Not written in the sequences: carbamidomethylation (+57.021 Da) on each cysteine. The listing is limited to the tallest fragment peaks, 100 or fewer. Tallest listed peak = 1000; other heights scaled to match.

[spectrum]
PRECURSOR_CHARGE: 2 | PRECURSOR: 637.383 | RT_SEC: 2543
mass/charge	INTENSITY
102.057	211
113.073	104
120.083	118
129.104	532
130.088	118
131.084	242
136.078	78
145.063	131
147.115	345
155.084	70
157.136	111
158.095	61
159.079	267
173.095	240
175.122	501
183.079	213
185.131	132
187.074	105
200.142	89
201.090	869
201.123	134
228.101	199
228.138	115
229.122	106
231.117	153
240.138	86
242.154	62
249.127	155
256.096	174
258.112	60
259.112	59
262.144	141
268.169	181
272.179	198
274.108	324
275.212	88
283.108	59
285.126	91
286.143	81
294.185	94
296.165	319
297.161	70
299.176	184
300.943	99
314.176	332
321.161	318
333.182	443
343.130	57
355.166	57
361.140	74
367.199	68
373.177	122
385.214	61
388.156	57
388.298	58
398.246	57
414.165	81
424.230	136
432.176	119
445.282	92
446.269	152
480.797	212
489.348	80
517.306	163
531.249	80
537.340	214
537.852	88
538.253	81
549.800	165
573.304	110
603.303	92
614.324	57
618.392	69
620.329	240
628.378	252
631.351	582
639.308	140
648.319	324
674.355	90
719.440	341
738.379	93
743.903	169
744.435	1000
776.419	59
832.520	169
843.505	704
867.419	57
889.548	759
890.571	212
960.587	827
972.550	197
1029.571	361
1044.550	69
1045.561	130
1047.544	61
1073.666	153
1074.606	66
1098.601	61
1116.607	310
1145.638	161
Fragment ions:
102.057  a1
129.104  y1-H2O
130.088  y1-NH3
147.115  y1
173.095  a2
183.079  b2-H2O
201.090  b2
242.154  int IAG
275.212  y2
296.165  b3-H2O
314.176  b3
367.199  b4-H2O
385.214  b4
388.298  y3
424.230  b5-H2O
445.282  y8++
480.797  y9++
489.348  y4
537.340  y10++
618.392  y5
628.378  p-H2O++
719.440  y6
832.520  y7
889.548  y8
960.587  y9
1073.666  y10
Leading candidate: EAIAGLTETLKK (confidence 99%)
PTMs: none | Theoretical neutral mass: 1272.7289 Da | Explained intensity: 36% | Bonds covered: 10 of 11 | Protein match: Phosphocarrier protein HPr (ptsH, A0A1D2KKG1) | Location: 72-83 | Protein's organism: Brochothrix thermosphacta | Observed mass: 1272.751 Da

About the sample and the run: Conditions of this sample: material: bacterial cells; medium: meat simulation medium; time: exponential growth phase. Enzyme used for proteolysis: trypsin. Fragmentation by HCD; spectra measured on Q Exactive HF-X.